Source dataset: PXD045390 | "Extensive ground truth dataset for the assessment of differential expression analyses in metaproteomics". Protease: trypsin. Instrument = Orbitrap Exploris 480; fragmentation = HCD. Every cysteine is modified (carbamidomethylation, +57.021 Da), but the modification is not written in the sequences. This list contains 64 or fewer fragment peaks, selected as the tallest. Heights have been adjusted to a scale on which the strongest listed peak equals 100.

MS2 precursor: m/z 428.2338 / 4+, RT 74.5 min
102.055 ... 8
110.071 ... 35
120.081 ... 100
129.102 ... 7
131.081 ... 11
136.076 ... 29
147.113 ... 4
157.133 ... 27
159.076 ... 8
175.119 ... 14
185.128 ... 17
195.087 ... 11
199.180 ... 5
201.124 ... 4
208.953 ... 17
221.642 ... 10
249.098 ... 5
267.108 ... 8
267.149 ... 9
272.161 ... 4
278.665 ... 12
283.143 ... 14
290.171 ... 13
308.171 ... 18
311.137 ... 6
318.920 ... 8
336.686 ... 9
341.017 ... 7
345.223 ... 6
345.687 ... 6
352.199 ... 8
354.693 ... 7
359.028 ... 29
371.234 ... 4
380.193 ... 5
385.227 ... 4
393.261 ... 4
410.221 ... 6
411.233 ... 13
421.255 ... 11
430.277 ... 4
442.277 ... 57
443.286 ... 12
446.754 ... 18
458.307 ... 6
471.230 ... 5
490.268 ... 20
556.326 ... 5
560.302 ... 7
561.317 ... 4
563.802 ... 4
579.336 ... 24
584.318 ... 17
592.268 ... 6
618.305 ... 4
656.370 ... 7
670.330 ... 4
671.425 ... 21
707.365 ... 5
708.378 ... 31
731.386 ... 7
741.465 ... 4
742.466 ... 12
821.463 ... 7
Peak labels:
imm(E) 102.055
imm(H) 110.071
imm(F) 120.081
internal SA-CO 131.081
imm(Y) 136.076
internal AI-CO 157.133
internal SA 159.076
y1 175.119
internal AI 185.128
internal GH 195.087
y4++ 221.642
internal EH-H2O 249.098
internal EH 267.108
internal SAI 272.161
internal YF-CO 283.143
y5++ 290.171
b3 308.171
internal YF 311.137
y3 345.223
y6-H2O++ 345.687
y6++ 354.693
internal IEH 380.193
a4 393.261
y7++ 411.233
b4 421.255
y4 442.277
y8++ 446.754
y9++ 490.268
a5 556.326
y10++ 563.802
y5 579.336
b5 584.318
y6 708.378
b6 731.386
y7 821.463
Call: LGHLYFSAIEHPAVR 99%
Modified residues: none | Elemental formula: C80H120N22O20 | Precursor error: +0.7 ppm | Backbone bonds with an ion: 11 of 14 | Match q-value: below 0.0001 | Residues the ladder does not order: L1-H3, A13-V14